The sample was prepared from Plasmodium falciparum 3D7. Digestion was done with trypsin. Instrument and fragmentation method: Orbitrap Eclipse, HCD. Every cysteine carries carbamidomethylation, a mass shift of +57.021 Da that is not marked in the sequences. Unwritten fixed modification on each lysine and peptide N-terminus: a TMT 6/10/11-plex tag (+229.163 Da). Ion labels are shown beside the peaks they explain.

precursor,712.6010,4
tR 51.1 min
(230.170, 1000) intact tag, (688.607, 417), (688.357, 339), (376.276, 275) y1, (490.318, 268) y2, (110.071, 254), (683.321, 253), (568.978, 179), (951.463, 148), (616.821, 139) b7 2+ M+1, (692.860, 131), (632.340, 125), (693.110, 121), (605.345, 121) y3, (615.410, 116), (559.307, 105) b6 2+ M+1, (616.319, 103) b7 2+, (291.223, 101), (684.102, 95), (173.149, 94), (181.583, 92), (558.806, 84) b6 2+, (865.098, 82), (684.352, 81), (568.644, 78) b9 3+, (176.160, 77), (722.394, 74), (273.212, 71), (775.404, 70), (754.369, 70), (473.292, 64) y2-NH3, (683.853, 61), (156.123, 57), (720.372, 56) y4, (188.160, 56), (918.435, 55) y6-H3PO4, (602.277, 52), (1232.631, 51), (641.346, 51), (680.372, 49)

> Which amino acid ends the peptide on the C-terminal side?
Lysine, i.e. K.

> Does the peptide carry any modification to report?
The answer is yes: phosphorylation on S11.

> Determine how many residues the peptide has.
Length: 16 residues.

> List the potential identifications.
{"KGENNDDKDQS(+79.97)EDDNK": "99%"}

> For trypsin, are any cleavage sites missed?
Cleavage did not occur after K1 and K8; the total is 2.